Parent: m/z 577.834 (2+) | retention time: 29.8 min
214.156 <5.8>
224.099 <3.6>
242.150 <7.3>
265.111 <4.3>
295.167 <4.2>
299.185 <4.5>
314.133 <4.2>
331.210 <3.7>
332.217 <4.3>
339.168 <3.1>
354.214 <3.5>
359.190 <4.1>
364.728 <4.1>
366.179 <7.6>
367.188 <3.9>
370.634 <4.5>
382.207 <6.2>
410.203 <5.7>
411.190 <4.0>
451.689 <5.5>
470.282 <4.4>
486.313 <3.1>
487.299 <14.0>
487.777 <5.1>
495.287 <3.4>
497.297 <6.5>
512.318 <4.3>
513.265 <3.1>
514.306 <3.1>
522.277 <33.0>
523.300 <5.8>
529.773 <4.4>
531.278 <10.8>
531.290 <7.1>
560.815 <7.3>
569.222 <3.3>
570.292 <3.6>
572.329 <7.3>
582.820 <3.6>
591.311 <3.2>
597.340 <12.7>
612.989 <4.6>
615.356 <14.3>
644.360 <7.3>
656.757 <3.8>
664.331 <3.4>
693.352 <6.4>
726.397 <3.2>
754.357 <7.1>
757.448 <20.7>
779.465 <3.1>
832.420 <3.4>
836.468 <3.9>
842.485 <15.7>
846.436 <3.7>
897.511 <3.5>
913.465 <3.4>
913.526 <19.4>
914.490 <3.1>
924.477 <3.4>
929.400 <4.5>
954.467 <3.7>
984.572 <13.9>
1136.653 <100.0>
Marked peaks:
  214.16 a2
  242.15 b2
  331.21 y3
  364.73 y7^2+
  410.20 b4-NH3
  487.30 y5
  615.36 y6
  842.49 y8
  913.53 y9
Plausible peptides:
#1 QLANLQGVVGR (99%)
Modifications: none
Elemental formula: C49H87N17O15
Theoretical neutral mass: 1153.6568 Da
Bond coverage: 6 of 10
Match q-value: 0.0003
Organism: Brucella abortus
Neutral mass: 1153.653 Da
Stretches of unproven order: Q1-L2, G7-V8, V9-R11

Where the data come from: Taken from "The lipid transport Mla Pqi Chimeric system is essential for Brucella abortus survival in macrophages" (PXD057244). This sample is of Brucella abortus origin. Experimental condition: material: cell lysate; extract: Strep-tag affinity pull-down of MpcA (MagStrep XT beads). Digestion: trypsin. Mass spectrometer: timsTOF Pro.